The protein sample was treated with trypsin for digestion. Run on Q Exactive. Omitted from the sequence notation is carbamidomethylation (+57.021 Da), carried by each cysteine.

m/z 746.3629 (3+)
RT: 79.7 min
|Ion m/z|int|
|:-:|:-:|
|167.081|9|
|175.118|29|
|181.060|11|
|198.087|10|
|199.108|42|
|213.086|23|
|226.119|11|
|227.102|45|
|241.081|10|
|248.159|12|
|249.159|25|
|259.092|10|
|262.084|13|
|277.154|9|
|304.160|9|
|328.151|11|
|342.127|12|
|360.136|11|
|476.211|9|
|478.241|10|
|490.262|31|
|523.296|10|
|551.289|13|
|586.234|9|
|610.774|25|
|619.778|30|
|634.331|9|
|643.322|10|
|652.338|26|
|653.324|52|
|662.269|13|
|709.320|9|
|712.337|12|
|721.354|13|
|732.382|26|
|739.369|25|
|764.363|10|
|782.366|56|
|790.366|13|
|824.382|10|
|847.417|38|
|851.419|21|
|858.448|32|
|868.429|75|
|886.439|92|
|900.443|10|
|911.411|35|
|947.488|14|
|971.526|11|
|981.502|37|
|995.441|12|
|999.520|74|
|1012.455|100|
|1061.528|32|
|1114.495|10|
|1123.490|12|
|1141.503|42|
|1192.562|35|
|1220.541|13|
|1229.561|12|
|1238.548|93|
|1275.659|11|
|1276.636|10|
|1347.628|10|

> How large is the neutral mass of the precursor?
It is 2236.067 Da, since (m/z − 1.00728) × 3 gives that value.

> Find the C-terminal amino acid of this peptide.
K (lysine).

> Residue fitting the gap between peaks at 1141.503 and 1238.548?
It works out to 97.045, which fits proline (P) (residue mass 97.053).

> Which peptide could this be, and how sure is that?
GVSLGHTSFIPETEEYNQTK
Chance of being right: 99%
Lower-ranked matches: none close

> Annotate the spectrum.
248.16,y2 +TK
490.26,y4 +NQ
653.32,y5 +Y
782.37,y6 +E
911.41,y7 +E
1012.46,y8 +T
1141.50,y9 +E
1238.55,y10 +P
619.78,y10^2
551.29,b6
652.34,b7 +T
739.37,b8 +S
886.44,b9 +F
999.52,b10 +I
764.36,y6-H2O
1123.49,y9-H2O
1220.54,y10-H2O
610.77,y10-H2O^2
226.12,b3-H2O
634.33,b7-H2O
721.35,b8-H2O
868.43,b9-H2O
981.50,b10-H2O
523.30,a6
858.45,a9
971.53,a10
199.11,int. PE-CO
227.10,int. PE
241.08,int. EE-H2O
259.09,int. EE
328.15,int. PET
342.13,int. ETE-H2O
360.14,int. ETE
586.23,int. PETEE

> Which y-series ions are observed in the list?
y2, y4, y5, y6, y7, y8, y9 and y10.

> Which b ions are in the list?
b6, b7, b8, b9 and b10.

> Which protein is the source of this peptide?
YME1 (MEDL_1413, A0A8S3PPS5), residues 577 to 596.